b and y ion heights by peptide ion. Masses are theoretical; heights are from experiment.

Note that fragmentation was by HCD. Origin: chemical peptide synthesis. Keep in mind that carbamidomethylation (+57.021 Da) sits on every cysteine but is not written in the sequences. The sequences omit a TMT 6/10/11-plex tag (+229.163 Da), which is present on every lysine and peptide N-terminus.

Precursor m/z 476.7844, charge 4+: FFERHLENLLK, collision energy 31
245.184 [3%] "y2++", 376.276 [100%] "y1", 396.884 [6%] "b7+++"
405.229 [3%] "b4++", 434.898 [14%] "b8+++", 472.593 [2%] "b9+++"
473.758 [11%] "b5++", 489.360 [52%] "y2", 530.300 [8%] "b6++"
594.822 [18%] "b7++", 602.444 [3%] "y3", 651.843 [84%] "b8++"
653.350 [17%] "b3", 708.385 [16%] "b9++", 716.487 [2%] "y4"
809.451 [1%] "b4"

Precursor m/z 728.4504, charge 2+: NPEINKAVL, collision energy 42
231.170 [8%] "y2", 344.213 [100%] "b1", 441.266 [7%] "b2"
570.308 [39%] "b3", 577.850 [20%] "b6++", 613.369 [21%] "b7++"
659.465 [11%] "y4", 662.903 [7%] "b8++", 683.393 [15%] "b4"
773.508 [17%] "y5", 797.435 [11%] "b5", 886.592 [10%] "y6"
1015.635 [3%] "y7", 1112.688 [23%] "y8"

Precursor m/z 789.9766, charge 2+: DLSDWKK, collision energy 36
345.197 [62%] "b1", 376.276 [64%] "y1", 458.281 [27%] "b2"
545.313 [14%] "b3", 617.882 [90%] "y6++", 660.340 [100%] "b4"
733.534 [22%] "y2", 919.613 [83%] "y3", 1034.640 [13%] "y4"
1121.672 [25%] "y5", 1203.677 [22%] "b6", 1234.756 [30%] "y6"

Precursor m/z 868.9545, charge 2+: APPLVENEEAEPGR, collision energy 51
175.119 [76%] "y1", 232.140 [7%] "y2", 301.207 [58%] "b1"
329.193 [100%] "y3", 398.260 [15%] "b2", 458.236 [3%] "y4"
495.313 [1%] "b3", 529.273 [14%] "y5", 608.397 [21%] "b4"
658.315 [6%] "y6", 707.465 [4%] "b5", 787.358 [2%] "y7"
836.508 [2%] "b6", 901.401 [4%] "y8", 1030.444 [2%] "y9"
1129.512 [1%] "y10"

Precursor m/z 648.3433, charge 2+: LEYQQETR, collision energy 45
175.119 [89%] "y1", 276.167 [82%] "y2", 343.254 [39%] "b1"
405.209 [6%] "y3", 472.297 [100%] "b2", 533.268 [8%] "y4"
635.360 [41%] "b3", 661.326 [7%] "y5", 763.419 [28%] "b4"
824.390 [18%] "y6", 891.477 [6%] "b5", 953.432 [9%] "y7"
1020.520 [2%] "b6"

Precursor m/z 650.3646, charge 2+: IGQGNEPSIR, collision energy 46
175.119 [91%] "y1", 288.203 [10%] "y2", 343.254 [31%] "b1"
375.235 [4%] "y3", 400.276 [33%] "b2", 472.288 [100%] "y4"
528.334 [26%] "b3", 585.356 [22%] "b4", 601.330 [4%] "y5"
699.399 [42%] "b5", 715.373 [2%] "y6", 772.395 [9%] "y7"
828.441 [25%] "b6", 900.453 [2%] "y8", 925.494 [3%] "b7"
957.475 [19%] "y9", 1012.526 [3%] "b8"

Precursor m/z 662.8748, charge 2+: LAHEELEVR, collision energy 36
175.119 [100%] "y1", 274.187 [95%] "y2", 343.254 [40%] "b1"
405.221 [48%] "b5++", 414.291 [27%] "b2", 461.763 [32%] "b6++"
516.314 [12%] "y4", 526.285 [38%] "b7++", 551.350 [9%] "b3"
645.357 [27%] "y5", 680.393 [13%] "b4", 809.435 [28%] "b5"
911.458 [33%] "y7", 922.520 [14%] "b6", 982.495 [52%] "y8"
1051.562 [52%] "b7"

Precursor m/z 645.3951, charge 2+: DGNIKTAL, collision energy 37
203.139 [4%] "y2", 345.197 [100%] "b1", 402.219 [14%] "b2"
493.805 [83%] "b5++", 516.262 [69%] "b3", 544.329 [81%] "b6++"
579.848 [87%] "b7++", 629.346 [48%] "b4", 661.445 [59%] "y4"
774.529 [12%] "y5", 888.572 [7%] "y6", 945.593 [53%] "y7"
1087.651 [6%] "b6"

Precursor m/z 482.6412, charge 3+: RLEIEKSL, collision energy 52
132.102 [44%] "y1", 193.639 [65%] "b1++", 219.134 [17%] "y2"
250.181 [7%] "b2++", 314.703 [100%] "b3++", 371.245 [12%] "b4++"
386.271 [59%] "b1", 435.766 [18%] "b5++", 474.284 [5%] "y6++"
499.355 [12%] "b2", 576.392 [22%] "y3", 628.398 [49%] "b3"
705.434 [15%] "y4", 741.482 [9%] "b4", 870.525 [24%] "b5"
947.561 [5%] "y6"

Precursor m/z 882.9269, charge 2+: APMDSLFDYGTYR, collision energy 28
175.119 [11%] "y1", 301.207 [90%] "b1", 496.251 [4%] "y4"
529.301 [5%] "b3", 644.328 [54%] "b4", 659.315 [100%] "y5"
731.360 [5%] "b5", 732.827 [7%] "y12++", 774.342 [5%] "y6"
844.444 [6%] "b6", 921.410 [4%] "y7", 991.512 [6%] "b7"
1034.494 [3%] "y8", 1106.539 [52%] "b8", 1121.526 [44%] "y9"
1236.553 [5%] "y10", 1269.602 [2%] "b9", 1427.671 [3%] "b11"
1464.646 [48%] "y12", 1590.735 [3%] "b12"